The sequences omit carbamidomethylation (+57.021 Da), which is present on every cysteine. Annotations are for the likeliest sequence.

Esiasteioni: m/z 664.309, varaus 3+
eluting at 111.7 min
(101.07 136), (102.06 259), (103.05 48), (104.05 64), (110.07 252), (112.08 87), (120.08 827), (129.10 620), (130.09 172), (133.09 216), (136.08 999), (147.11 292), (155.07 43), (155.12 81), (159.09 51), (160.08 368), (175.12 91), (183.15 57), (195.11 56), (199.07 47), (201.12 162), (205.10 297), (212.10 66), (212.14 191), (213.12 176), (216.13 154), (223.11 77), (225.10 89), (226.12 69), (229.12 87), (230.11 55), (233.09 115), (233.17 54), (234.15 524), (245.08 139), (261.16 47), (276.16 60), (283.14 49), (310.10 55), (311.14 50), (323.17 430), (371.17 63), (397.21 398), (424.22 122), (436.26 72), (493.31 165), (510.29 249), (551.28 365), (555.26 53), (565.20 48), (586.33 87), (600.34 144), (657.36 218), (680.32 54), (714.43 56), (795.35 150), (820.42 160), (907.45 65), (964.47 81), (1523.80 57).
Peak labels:
- 147.11: y1
- 234.15: y2
- 397.21: y3
- 510.29: y4
- 657.36: y5
- 820.42: y6
- 907.45: y7
- 964.47: y8
- 233.09: b2
- 555.26: b5
- 129.10: y1-H2O
- 130.09: y1-NH3
- 216.13: y2-H2O
- 205.10: a2
- 195.11: internal PP
- 201.12: internal LD-CO
- 226.12: internal PQ
- 229.12: internal LD
- 233.17: internal FL-CO
- 245.08: internal DE
- 261.16: internal FL
- 283.14: internal YF-CO
- 311.14: internal YF
- 323.17: internal PPQ
- 424.22: internal YFL
- 436.26: internal PPQL
- 551.28: internal PPQLD
- 101.07: Q immonium
- 102.06: E immonium
- 104.05: M immonium
- 120.08: F immonium
- 136.08: Y immonium
Hits:
1. MTPPQLDEDGSYFLYSK: almost certain
Monoisotopic mass: 1989.9030 Da
Cleavages seen: 10 of 16
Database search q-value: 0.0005

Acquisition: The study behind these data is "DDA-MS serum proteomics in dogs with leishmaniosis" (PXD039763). The sample material stems from Canis lupus familiaris. The sample: material: serum; extract: SCX elution 100 mM NH4HCO3. Protein cleavage by trypsin. Analysis was carried out on Q Exactive.